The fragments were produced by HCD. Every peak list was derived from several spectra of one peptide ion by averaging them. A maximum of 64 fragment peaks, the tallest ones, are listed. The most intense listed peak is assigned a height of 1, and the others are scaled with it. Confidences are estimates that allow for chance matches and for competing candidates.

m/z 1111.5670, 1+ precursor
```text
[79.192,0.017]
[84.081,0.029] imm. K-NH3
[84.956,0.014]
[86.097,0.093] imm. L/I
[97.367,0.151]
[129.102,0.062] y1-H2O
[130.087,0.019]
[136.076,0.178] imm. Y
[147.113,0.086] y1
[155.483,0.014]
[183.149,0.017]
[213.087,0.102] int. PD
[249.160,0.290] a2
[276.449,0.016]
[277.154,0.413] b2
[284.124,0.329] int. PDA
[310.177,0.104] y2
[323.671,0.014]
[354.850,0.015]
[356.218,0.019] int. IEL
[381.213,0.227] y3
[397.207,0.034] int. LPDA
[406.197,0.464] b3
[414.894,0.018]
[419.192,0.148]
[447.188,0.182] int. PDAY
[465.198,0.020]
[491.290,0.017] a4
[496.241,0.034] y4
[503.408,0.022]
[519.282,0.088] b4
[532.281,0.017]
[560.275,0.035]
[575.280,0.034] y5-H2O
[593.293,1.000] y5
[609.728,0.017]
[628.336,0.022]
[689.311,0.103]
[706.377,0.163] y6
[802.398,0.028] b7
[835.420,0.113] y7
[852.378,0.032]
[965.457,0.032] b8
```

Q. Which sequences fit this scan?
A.
1. YIELPDAYK 99%

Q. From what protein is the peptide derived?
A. CTP synthase (pyrG, P0A7E5), residues 298 to 306.